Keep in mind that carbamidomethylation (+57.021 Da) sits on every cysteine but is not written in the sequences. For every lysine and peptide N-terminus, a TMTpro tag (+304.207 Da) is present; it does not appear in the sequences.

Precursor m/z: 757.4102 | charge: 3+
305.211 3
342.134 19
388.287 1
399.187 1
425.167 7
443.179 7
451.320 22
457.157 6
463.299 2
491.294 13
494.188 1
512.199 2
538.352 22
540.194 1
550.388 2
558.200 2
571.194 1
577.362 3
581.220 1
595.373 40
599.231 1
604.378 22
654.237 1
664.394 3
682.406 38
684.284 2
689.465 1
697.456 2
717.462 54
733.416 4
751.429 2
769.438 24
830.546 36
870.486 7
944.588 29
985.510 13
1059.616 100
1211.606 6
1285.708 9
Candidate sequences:
  WLLLNDPEDTSSGSK 0.99
Elemental formula: C88[13C]14H162N20[15N]4O33 | Mass error: +0.0 ppm | Explained intensity: 90% | Cleavages seen: 13 of 14 | Measured neutral mass: 2269.209 Da
Fragment annotation: y_1 = 451.32, y_2 = 538.35, y_3 = 595.37, y_4 = 682.41, y_5 = 769.44, y_6 = 870.49, y_7 = 985.51, y_9 = 1211.61, b_1 = 491.29, b_2 = 604.38, b_3 = 717.46, b_4 = 830.55, b_5 = 944.59, b_6 = 1059.62, b_8 = 1285.71, y_3-H2O = 577.36, y_4-H2O = 664.39, y_5-H2O = 751.43, a_1 = 463.30, a_3 = 689.47, internal PEDT = 443.18, internal DPED = 457.16

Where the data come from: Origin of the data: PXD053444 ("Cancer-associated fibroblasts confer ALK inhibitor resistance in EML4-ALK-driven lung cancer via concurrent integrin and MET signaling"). Source species: Homo sapiens. Protease used: trypsin. MS used: Q Exactive.